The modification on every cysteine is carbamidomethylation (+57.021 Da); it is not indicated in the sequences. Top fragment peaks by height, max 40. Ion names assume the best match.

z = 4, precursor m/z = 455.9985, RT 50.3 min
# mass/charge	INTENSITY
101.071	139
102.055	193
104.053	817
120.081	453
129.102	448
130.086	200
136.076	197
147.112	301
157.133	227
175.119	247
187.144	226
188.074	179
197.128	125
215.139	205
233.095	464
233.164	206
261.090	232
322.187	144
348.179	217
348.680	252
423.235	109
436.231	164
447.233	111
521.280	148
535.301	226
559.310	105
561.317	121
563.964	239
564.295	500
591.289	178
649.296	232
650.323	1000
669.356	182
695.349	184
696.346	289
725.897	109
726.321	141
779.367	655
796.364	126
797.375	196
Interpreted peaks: {"147.112": "y1", "561.317": "y9²⁺", "669.356": "y11²⁺", "725.897": "y12²⁺", "129.102": "y1-H2O", "130.086": "y1-NH3", "101.071": "imm. Q", "102.055": "imm. E", "136.076": "imm. Y"}
Peptide candidates:
1) IQELTDKIYREGVEK - 0.90
Modified residues: none; Elemental formula: C80H133N21O27; Calculated monoisotopic mass: 1819.9680 Da; Error: -1.7 ppm; Bond coverage: 4 of 14; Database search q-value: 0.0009

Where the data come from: Protease: trypsin. Setup: Orbitrap Exploris 480, HCD.